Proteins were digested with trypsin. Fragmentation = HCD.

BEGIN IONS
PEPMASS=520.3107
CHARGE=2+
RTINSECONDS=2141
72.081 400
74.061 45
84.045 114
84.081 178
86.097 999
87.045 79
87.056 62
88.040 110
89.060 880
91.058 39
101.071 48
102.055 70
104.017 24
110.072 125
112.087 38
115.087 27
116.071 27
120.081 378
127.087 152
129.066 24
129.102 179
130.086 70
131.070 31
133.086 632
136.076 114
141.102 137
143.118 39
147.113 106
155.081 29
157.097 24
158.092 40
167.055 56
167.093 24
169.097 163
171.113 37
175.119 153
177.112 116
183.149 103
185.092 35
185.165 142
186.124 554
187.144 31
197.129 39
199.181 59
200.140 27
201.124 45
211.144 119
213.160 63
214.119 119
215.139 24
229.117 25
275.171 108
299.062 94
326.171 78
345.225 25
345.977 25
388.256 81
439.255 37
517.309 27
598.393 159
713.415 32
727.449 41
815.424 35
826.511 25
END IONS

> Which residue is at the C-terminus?
K = lysine.

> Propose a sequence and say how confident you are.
{"NVIDPLIGAK": "99%"}

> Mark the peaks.
72.081 (Imm-V); 84.081 (Imm-K-NH3); 86.097 (Imm-L/I); 87.056 (a1+); 88.040 (Imm-D); 129.102 (y1-H2O+); 130.086 (y1-NH3+); 147.113 (y1+); 186.124 (a2+); 200.140 (y2-H2O+); 201.124 (y2-NH3+); 214.119 (b2+); 275.171 (y3+); 326.171 (int IDP); 388.256 (y4+); 439.255 (int IDPL); 598.393 (y6+); 713.415 (y7+); 826.511 (y8+)

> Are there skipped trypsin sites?
There are none.

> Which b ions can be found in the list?
b2.